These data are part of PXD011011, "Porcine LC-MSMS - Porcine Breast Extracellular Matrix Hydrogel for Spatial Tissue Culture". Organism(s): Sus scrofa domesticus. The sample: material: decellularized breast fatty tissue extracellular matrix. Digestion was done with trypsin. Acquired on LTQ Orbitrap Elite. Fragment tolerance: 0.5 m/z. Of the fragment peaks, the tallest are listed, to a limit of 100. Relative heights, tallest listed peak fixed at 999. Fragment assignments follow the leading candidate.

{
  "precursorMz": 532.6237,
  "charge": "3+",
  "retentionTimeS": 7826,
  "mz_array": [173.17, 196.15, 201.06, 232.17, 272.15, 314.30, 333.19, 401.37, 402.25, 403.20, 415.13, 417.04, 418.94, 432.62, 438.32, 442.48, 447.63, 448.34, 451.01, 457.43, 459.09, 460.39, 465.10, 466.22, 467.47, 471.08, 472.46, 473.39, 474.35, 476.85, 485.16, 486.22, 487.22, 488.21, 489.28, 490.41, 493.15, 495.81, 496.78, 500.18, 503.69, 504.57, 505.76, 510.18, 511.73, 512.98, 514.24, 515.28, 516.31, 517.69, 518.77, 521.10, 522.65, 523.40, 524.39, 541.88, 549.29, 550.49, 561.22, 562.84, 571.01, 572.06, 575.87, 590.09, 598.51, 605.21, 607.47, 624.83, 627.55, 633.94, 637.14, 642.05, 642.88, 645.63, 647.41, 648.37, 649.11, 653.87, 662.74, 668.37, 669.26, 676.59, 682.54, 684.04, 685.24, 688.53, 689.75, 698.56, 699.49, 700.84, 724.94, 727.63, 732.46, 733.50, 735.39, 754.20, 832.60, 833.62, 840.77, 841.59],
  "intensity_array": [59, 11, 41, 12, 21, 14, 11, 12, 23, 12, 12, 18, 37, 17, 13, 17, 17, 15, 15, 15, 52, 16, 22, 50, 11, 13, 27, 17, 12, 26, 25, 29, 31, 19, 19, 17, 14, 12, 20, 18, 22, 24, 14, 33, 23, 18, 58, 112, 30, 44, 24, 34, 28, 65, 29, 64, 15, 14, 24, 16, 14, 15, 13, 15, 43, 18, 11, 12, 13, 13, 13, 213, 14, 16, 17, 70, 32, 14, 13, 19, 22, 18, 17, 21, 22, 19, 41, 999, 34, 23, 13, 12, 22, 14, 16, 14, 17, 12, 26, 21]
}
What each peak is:
- 173.17: a2
- 272.15: y2
- 485.16: y8(2+)
- 514.24: b5
- 541.88: y9(2+)
- 642.05: y11(2+)
- 698.56: y12(2+)
Peptide candidates:
1. SILSIIHSC[Carbamidomethyl]LAEPR (prob. 99%)
Calculated monoisotopic mass: 1594.8501 Da
Error: -0.5 ppm
Bonds covered: 5 of 13
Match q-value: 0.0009
Order taken from the database: S1-I2, S4-I5, H7-E12, P13-R14